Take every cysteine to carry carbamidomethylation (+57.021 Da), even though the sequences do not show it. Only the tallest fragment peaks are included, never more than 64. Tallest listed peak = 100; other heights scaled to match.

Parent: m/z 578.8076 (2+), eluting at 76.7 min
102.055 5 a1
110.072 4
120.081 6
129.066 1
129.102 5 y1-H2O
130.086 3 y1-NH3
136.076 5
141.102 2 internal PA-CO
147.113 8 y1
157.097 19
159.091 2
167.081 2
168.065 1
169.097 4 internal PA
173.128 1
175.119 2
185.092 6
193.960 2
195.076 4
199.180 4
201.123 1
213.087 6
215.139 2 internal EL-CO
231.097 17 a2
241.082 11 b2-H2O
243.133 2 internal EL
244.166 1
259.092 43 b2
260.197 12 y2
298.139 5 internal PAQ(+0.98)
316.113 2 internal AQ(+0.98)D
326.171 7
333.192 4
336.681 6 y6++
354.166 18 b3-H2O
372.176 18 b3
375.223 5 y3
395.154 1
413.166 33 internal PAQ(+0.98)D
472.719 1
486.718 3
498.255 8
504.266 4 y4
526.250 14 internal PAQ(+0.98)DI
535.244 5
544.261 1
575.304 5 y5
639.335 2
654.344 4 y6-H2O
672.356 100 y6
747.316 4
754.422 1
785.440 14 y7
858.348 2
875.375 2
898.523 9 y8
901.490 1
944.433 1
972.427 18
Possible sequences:
#1 EELLPAQ(+0.98)DIK: high
Mods: deamidation on Q7
Formula: C51H85N11O19
Error: -1.4 ppm
Share of listed intensity explained: 73%
Bond coverage: 8 of 9
Source protein: Complement factor B (CFB, P00751)
Taxon: Homo sapiens

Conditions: Sample species: Homo sapiens. The peptides result from digestion with trypsin. Peptides were fragmented with HCD.